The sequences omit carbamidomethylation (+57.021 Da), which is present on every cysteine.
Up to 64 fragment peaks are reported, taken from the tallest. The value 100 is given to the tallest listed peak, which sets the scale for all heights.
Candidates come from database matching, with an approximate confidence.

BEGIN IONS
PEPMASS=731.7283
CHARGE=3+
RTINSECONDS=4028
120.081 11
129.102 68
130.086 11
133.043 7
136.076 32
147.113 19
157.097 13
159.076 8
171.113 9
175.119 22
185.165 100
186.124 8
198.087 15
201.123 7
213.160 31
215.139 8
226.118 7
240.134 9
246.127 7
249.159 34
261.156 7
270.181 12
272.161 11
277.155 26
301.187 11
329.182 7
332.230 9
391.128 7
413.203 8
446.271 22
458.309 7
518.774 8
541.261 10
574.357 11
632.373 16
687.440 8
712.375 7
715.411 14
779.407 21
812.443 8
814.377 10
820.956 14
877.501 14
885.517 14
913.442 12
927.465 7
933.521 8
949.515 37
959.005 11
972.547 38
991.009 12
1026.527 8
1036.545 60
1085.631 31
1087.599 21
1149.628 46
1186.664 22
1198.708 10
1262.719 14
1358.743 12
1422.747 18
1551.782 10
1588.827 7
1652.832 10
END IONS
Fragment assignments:
147.113	y(1) +K
332.230	y(3) +GK
446.271	y(4) +N
632.373	y(6) +SV
779.407	y(7) +M(ox)
949.515	y(9) +GI
1036.545	y(10) +S
518.774	y(10) 2+
1149.628	y(11) +L
1262.719	y(12) +I
1422.747	y(13) +C
1551.782	y(14) +E
1652.832	y(15) +T
991.009	y(19) 2+
213.160	b(2) +VL
270.181	b(3) +G
129.102	y(1)-H2O
130.086	y(1)-NH3
715.411	y(7)-CH4SO
885.517	y(9)-CH4SO
972.547	y(10)-CH4SO
1085.631	y(11)-CH4SO
1198.708	y(12)-CH4SO
1358.743	y(13)-CH4SO
1588.827	y(15)-CH4SO
959.005	y(19)-CH4SO 2+
913.442	b(9)-H2O
1026.527	b(10)-H2O
185.165	a(2)
159.076	internal GT
171.113	internal LG
186.124	internal GK
201.123	internal LS
215.139	internal LT
272.161	internal LGT
329.182	internal LGTG
391.128	internal TEC
133.043	imm C(cam)
First choice: VLGTGLTECILSGIM(ox)SVNGKK
Match confidence: 0.99
Elemental formula: C93H165N25O31S2 | Calculated monoisotopic mass: 2192.1545 Da | Precursor error: +3.9 ppm | Neutral mass: 2192.163 Da | Order not shown by the fragments: V1-L2, T4-L6, G13-I14, S16-V17, G19-K20

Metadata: In terms of species, the sample is from Homo sapiens. The sample: clinical group: histologically normal; time: adult; material: natural killer cells; extract: basic reversed-phase peptide fractionation; method: basic reversed-phase fractionation, LTQ Orbitrap Elite; fraction: 16. Peptide fragmentation: HCD.